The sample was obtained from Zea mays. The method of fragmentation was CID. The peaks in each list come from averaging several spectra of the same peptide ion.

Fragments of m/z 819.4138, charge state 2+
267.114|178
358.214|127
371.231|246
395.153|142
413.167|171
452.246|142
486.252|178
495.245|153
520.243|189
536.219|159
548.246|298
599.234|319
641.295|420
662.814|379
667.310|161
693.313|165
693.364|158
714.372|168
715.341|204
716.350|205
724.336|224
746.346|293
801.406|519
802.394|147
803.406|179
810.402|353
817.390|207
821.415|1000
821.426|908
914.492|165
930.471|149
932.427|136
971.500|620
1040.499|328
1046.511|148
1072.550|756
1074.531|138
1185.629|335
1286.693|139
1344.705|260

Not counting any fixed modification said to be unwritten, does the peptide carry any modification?
No, nothing to report.

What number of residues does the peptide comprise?
The peptide is 15 residues long.

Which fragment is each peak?
371.23 [y3]; 486.25 [y4]; 714.37 [y6]; 801.41 [y7]; 914.49 [y8]; 971.50 [y9]; 1072.55 [y10]; 1185.63 [y11]; 1286.69 [y12]; 667.31 [b6]; 724.34 [b7]; 548.25 [b5-H2O]; 267.11 [a2]; 810.40 [parent-H2O++]

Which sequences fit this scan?
* YMGTITGISDLDPVR | very strong

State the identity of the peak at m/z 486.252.
The peak at m/z 486.252 comes from y4, that is, the last 4 residues (DPVR), charge 1+.

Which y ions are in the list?
y3, y4, y6, y7, y8, y9, y10, y11 and y12.

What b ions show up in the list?
b6 and b7.